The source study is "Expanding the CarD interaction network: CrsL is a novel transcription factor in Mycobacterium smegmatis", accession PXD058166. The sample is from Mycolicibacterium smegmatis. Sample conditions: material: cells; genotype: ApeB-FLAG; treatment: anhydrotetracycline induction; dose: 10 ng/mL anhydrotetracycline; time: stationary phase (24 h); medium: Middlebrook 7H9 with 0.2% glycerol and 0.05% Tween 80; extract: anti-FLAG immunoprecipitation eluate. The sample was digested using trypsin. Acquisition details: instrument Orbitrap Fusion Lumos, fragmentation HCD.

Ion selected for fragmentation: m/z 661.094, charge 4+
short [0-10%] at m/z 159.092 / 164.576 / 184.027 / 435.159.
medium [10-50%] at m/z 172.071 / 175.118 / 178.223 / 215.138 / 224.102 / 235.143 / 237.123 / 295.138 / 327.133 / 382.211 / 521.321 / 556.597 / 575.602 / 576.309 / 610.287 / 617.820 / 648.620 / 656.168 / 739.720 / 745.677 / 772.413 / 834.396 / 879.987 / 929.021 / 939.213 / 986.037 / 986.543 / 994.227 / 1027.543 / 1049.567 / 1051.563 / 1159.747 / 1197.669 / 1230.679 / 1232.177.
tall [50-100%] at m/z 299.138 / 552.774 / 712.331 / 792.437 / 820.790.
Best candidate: YYVNMNVADRPGVLSAVAAEFAKR
Posterior probability: 90%
Modifications: none
Molecular formula: C118H185N33O34S
Theoretical neutral mass: 2640.3482 Da
Share of listed intensity explained: 35%
Cleavages seen: 8 of 23
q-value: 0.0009
Protein: Homoserine dehydrogenase (MSMEG_4957, A0R221)
Taxon: Mycolicibacterium smegmatis
Residues whose order the peaks leave open: V3-N4, V7-L14, S15-V17, A18-E20, F21-K23
Peak annotations: y1 175.118 | y4 521.321 | y7 792.437 | y10 1049.567 | y18++ 929.021 | y19++ 986.037 | y20++ 1051.563 | y22+++ 772.413 | b2 327.133 | a2 299.138 | y19++ M+1 986.543